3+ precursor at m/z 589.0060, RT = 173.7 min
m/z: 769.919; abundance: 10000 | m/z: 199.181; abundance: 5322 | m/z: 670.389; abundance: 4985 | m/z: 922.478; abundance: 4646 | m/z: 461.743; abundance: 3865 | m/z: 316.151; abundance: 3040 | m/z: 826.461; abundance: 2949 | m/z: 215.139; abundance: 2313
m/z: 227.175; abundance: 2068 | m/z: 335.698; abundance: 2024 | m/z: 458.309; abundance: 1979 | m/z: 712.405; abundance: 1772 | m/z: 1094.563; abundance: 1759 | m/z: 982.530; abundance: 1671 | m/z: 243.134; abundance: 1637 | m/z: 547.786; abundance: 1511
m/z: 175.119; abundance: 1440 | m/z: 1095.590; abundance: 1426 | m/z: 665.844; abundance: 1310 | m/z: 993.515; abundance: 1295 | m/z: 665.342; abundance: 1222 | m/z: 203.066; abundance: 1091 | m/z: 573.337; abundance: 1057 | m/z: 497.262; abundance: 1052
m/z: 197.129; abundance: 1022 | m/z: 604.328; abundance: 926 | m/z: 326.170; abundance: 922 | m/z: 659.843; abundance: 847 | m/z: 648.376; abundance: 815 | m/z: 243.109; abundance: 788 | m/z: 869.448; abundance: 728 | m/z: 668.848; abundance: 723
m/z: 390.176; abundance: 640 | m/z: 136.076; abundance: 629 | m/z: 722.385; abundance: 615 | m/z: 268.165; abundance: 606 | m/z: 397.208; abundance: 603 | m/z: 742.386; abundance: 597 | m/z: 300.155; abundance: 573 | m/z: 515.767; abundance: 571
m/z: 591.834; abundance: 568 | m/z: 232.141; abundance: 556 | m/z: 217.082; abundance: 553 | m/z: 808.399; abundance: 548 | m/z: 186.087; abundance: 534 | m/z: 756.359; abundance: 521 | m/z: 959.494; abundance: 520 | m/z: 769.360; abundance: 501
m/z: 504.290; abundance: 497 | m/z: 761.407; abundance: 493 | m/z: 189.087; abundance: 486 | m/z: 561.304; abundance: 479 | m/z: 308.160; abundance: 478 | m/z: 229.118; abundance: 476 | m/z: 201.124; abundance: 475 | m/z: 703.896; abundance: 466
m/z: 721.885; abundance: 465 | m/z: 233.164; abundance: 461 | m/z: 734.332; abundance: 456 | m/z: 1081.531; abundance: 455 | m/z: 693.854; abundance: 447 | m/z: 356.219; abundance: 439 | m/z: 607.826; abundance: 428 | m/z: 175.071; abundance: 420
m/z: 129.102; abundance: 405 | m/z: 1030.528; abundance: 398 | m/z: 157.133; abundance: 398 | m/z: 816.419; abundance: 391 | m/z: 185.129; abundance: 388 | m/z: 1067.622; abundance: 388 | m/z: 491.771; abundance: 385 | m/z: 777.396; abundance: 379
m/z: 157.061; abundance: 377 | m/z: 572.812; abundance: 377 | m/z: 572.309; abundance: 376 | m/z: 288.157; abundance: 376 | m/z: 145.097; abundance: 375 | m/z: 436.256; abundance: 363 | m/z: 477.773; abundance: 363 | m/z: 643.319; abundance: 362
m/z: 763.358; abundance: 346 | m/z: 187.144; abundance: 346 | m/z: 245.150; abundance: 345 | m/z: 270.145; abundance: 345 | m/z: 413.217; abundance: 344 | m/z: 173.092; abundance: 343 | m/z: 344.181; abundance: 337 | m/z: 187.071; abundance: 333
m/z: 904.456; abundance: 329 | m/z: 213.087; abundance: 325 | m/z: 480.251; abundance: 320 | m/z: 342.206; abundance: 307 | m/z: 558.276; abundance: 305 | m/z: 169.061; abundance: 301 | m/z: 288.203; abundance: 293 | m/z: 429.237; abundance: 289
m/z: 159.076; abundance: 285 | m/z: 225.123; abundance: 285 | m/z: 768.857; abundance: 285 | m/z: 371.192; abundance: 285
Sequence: LLDQIRDQLPDAVLR
Certainty: 99%
Elemental formula: C77H133N23O24; Theoretical neutral mass: 1763.9894 Da; Intensity explained: 41%; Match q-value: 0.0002; Precursor neutral mass: 1763.996 Da; Residues whose order the peaks leave open: R6-Q8, A12-V13
What each peak is:
- 769.919: y13++
- 199.181: a2
- 670.389: y6
- 826.461: y14++
- 227.175: b2
- 335.698: y6++
- 458.309: y4
- 712.405: y12++
- 982.530: b8
- 175.119: y1
- 573.337: y5
- 326.170: internal-LPD
- 648.376: y11++
- 397.208: internal-LPDA
- 591.834: y10++
- 761.407: y13-NH3++
- 703.896: y12-NH3++
- 491.771: b8++
- 342.206: b3
- 288.203: y2

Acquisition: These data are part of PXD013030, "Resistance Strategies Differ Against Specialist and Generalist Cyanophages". The sample: organism: Synechococcus; treatment: cyanophage infection. Peptides were produced with trypsin as the protease. MS2 spectra: HCD, acquired on Q Exactive.